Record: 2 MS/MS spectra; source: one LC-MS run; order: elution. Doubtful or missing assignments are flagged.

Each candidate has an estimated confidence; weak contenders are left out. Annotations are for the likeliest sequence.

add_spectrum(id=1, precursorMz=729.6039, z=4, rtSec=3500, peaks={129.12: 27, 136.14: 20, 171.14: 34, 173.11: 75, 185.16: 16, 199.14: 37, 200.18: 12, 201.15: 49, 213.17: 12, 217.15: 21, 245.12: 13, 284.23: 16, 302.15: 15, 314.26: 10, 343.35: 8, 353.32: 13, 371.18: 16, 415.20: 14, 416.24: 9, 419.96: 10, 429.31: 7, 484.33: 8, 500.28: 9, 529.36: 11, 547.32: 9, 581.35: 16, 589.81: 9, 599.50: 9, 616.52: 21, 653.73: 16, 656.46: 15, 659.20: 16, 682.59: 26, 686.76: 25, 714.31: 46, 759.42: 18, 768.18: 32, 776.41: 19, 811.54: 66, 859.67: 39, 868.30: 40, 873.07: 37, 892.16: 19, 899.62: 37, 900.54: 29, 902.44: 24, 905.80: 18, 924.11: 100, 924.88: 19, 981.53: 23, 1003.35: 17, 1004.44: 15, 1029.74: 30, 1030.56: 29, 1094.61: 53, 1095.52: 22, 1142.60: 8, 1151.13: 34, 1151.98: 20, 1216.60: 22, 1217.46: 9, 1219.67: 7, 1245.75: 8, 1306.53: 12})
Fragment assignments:
129.12: y1-H2O
173.11: a2
201.15: b2
314.26: b3
371.18: b4
484.33: b5
589.81: y10^2+
768.18: y20^3+
811.54: y21^3+
868.30: y23^3+
873.07: y15^2+
924.11: b25^3+
1094.61: y19^2+
1151.13: y20^2+
1216.60: y21^2+
1306.53: y11
Candidate sequences:
1. SIIGLMIESNIHEGN[Deamidated]QSSEQPRSEMK [more likely than not, 80%]
2. SIIGLMIESN[Deamidated]IHEGNQSSEQPRSEMK [less likely, 10%]
Positional isomers that this scan does not fully resolve.

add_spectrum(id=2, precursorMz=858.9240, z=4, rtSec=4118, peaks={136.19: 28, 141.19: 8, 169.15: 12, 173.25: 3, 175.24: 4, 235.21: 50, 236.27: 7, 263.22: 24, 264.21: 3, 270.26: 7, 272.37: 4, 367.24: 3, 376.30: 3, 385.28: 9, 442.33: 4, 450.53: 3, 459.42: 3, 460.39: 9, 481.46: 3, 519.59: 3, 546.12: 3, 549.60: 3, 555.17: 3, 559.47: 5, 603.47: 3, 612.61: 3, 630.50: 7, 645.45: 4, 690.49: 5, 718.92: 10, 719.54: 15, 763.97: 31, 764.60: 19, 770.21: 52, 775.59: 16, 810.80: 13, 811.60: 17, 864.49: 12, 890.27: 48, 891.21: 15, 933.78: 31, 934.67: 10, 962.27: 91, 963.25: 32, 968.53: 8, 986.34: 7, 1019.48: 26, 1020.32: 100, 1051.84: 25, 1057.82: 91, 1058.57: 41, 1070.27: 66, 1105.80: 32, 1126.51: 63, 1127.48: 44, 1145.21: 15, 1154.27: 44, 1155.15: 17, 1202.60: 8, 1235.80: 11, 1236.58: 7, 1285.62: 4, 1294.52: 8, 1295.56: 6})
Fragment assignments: -
Candidate sequences: no peptide assigned

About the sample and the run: Proteolysis: trypsin. Instrument used: Orbitrap Fusion. Fragmentation used: HCD. Fragment tolerance: 0.5 m/z.